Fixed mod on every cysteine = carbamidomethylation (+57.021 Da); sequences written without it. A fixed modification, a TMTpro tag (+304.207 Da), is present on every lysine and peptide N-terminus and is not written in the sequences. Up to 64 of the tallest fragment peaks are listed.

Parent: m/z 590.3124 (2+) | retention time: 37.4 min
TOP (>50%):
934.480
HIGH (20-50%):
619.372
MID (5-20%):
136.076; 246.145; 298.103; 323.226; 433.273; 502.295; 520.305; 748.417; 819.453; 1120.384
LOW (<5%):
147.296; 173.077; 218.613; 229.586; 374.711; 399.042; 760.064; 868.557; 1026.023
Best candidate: QSVEADIN (99%)
Mods: only the fixed ones | Theoretical neutral mass: 1178.6104 Da | Error: -0.1 ppm | Bonds covered: 6 of 7 | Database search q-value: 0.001 | Neutral mass: 1178.610 Da | Cleavage: one end was not made by the enzyme | Order taken from the database: I7-N8
Peak labels: 934.480 -> b(6) | 619.372 -> b(3) | 520.305 -> b(2) | 748.417 -> b(4) | 819.453 -> b(5) | 246.145 -> y(2) | 433.273 -> b(1) | 502.295 -> b(2)-18

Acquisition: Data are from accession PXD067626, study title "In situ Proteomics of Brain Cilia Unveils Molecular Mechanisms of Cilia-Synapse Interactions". The biological material was derived from Mus musculus. Conditions of this sample: extract: streptavidin-enriched biotinylated proteins; fraction: fraction 12. Digestion of the proteins employed trypsin. The fragments were produced by HCD.